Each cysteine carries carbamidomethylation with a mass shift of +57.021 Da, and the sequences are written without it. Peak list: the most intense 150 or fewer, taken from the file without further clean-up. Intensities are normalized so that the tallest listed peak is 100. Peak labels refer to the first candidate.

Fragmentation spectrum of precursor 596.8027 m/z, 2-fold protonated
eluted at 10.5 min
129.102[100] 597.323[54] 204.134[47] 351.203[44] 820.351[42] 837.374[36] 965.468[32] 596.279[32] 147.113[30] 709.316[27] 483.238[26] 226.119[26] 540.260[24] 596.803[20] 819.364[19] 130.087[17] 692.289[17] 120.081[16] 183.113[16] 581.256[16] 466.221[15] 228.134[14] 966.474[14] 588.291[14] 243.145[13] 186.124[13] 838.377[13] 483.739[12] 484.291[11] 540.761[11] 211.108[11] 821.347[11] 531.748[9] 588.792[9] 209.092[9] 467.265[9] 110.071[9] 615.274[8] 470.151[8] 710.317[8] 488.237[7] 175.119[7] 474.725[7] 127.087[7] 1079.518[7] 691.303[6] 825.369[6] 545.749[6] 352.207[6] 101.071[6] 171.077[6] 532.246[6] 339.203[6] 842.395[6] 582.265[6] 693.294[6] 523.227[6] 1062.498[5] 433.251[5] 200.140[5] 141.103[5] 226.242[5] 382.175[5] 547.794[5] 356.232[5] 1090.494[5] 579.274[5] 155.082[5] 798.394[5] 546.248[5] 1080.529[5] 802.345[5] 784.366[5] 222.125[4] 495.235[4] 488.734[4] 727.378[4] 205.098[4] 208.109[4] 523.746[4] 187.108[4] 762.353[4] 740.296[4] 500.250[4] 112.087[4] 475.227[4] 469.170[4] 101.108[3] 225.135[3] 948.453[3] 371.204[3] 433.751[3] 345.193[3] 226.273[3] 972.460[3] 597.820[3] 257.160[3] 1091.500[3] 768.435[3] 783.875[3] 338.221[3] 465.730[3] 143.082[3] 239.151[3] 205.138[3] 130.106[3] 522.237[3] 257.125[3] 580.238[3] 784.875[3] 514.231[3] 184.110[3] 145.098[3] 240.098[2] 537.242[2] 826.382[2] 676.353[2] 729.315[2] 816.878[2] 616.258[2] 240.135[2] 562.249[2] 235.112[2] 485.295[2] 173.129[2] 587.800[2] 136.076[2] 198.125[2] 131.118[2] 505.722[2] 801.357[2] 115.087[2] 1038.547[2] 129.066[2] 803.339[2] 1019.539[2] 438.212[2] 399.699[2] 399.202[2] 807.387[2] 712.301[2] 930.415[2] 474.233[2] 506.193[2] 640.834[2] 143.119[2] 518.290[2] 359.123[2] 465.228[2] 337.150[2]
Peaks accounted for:
  147.113 y1
  204.134 y2
  351.203 y3
  581.256 y5
  709.316 y6
  837.374 y7
  965.468 y8
  483.238 y8++
  1079.518 y9
  540.260 y9++
  228.134 b2
  356.232 b3
  484.291 b4
  727.378 b6
  842.395 b7
  495.235 b8++
  523.746 b9++
  129.102 y1-H2O
  130.087 y1-NH3
  186.124 y2-H2O
  187.108 y2-NH3
  691.303 y6-H2O
  692.289 y6-NH3
  819.364 y7-H2O
  820.351 y7-NH3
  474.233 y8-H2O++
  474.725 y8-NH3++
  531.748 y9-NH3++
  211.108 b2-NH3
  338.221 b3-H2O
  339.203 b3-NH3
  467.265 b4-NH3
  825.369 b7-NH3
  200.140 a2
  587.800 precursor-H2O++
  588.291 precursor-NH3++
  596.803 precursor++
  205.098 internal FG
  243.145 internal NK
  257.125 internal QQ
  257.160 internal KQ
  359.123 internal QDD
  371.204 internal NKQ
  500.250 internal KQQD
  101.071 imm Q
  101.108 imm K
  120.081 imm F
  130.106 y1-H2O isotope
  205.138 y2 isotope
  352.207 y3 isotope
  475.227 y8-NH3++ isotope
  483.739 y8++ isotope
  485.295 b4 isotope
  532.246 y9-NH3++ isotope
  540.761 y9++ isotope
  582.265 y5 isotope
  588.792 precursor-NH3++ isotope
  693.294 y6-NH3 isotope
  710.317 y6 isotope
  821.347 y7-NH3 isotope
  838.377 y7 isotope
  966.474 y8 isotope
  1080.529 y9 isotope
Rank 1: LNKQQDDFGK
Match confidence: confident, 99%
Mods: none
Calculated mass: 1191.5884 Da
Mass error: +2.0 ppm
Explained intensity: 66%
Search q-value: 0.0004
From protein: Serotransferrin (TF, Q29443)
Location: 627-636
Species: Bos taurus
Precursor neutral mass: 1191.591 Da
Specificity: one end was not made by the enzyme
Order not fixed by the main ion series: none

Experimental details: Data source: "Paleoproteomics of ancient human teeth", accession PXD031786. The sample comes from Homo sapiens. The sample: material: ancient tooth. Proteins were proteolysed with trypsin. Data were collected on Orbitrap Exploris 480.